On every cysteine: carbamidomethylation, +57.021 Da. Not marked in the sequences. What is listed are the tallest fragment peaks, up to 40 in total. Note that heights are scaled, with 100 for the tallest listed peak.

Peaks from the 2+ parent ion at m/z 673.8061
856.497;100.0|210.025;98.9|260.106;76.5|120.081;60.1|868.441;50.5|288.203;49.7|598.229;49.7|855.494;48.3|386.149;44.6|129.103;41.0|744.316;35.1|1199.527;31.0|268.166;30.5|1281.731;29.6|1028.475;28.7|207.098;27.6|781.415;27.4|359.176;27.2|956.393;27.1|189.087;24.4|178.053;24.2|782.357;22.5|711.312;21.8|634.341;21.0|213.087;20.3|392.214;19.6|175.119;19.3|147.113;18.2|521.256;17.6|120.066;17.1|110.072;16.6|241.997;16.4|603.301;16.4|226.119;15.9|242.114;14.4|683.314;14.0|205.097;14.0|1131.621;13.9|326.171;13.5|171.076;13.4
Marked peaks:
  147.113 y1
  392.214 y4
  521.256 y5
  634.341 y6
  781.415 y7
  868.441 y8
  1028.475 y9
  1199.527 y11
  205.097 b2
  129.103 y1-H2O
  120.081 imm F
Possible peptides:
1. FGNCSFLESSAK - very high
Modified residues: only the fixed ones; Formula: C58H87N15O20S; Monoisotopic mass: 1345.5973 Da; Share of listed intensity explained: 26%; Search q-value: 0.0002; From protein: RAP1A, member of RAS oncogene family (ACA1_215900, L8GR43); Protein positions: 87-98; Protein's organism: Acanthamoeba castellanii; Observed mass: 1345.598 Da

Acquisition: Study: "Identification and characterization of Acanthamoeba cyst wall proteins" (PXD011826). Source organism: Acanthamoeba castellanii str. Neff. Cleavage enzyme: trypsin.